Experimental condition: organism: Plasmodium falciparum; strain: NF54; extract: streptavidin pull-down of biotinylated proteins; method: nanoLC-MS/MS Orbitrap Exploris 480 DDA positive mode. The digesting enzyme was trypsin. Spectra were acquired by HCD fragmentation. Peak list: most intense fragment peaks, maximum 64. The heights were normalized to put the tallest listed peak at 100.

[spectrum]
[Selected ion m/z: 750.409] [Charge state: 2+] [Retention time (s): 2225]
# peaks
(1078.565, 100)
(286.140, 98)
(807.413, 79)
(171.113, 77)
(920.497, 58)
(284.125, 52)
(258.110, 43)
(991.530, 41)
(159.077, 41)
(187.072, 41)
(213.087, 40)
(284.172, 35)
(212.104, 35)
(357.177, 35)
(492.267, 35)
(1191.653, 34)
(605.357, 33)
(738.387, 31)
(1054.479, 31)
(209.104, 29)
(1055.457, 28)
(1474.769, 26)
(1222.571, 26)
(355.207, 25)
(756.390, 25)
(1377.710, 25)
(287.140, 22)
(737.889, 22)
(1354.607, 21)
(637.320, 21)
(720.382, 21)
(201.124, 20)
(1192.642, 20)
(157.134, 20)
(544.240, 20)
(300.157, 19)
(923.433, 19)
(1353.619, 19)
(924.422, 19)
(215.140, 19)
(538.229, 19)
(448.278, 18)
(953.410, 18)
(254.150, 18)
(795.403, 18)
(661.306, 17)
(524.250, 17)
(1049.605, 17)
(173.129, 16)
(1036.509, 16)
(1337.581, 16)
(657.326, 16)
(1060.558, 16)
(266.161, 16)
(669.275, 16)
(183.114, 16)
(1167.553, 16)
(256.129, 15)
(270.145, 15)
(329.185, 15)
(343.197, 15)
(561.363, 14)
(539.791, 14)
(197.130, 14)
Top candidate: LSSYNNLFLTLSK
Estimated probability: 90%
Modified residues: none
Formula: C69H110N16O21
Theoretical neutral mass: 1498.8031 Da
Matched intensity: 7%
Bonds covered: 4 of 12
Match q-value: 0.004
Measured neutral mass: 1498.803 Da
Order taken from the database: L1-S2, S3-Y4, N5-F8, T10-K13
Annotated peaks:
ion	m/z
a2	173.129
b2-H2O	183.114
b2	201.124
b3-H2O	270.145
y4	448.278
y5	561.363
b6-H2O	661.306
y9	1049.605